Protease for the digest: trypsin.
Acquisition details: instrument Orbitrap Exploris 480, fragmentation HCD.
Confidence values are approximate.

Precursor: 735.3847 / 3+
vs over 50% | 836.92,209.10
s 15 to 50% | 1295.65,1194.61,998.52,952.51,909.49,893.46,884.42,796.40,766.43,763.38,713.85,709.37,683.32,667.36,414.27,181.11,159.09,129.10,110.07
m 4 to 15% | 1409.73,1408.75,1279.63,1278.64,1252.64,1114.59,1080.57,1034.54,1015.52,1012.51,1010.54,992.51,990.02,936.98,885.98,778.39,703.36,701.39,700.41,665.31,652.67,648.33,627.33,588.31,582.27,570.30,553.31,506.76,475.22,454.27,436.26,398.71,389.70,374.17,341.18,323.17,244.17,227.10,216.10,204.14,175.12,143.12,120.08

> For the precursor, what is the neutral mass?
Applying (m/z − 1.00728) × 3 yields 2203.132 Da.

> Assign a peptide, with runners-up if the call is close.
HAPEFTLITNQWVNSYKR
Assignment confidence: very strong, 99%
Other contenders: nothing close

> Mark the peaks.
110.07 is imm H; 120.08 is imm F; 159.09 is imm W; 175.12 is y1; 181.11 is a2; 209.10 is b2; 216.10 is internal TN; 227.10 is internal PE; 374.17 is internal PEF; 389.70 is b7-H2O^2; 398.71 is b7^2; 475.22 is internal PEFT; 553.31 is y4; 582.27 is b5; 588.31 is internal PEFTL; 648.33 is y10^2; 665.31 is b6-H2O; 667.36 is y5; 683.32 is b6; 701.39 is internal PEFTLI; 766.43 is y6; 778.39 is b7-H2O; 796.40 is b7; 909.49 is b8; 952.51 is y7; 990.02 is y16-NH3^2; 998.52 is y16^2; 1010.54 is b9; 1015.52 is b17^2; 1080.57 is y8; 1194.61 is y9; 1252.64 is b11; 1295.65 is y10; 1408.75 is y11

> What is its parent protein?
Glutamine synthetase (C3Y92_17390, A0A4P6HRP6, Solidesulfovibrio carbinolicus), residues 279 to 296.

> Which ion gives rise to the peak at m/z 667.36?
The m/z 667.36 peak is y5, meaning the last 5 residues (NSYKR), charge 1+.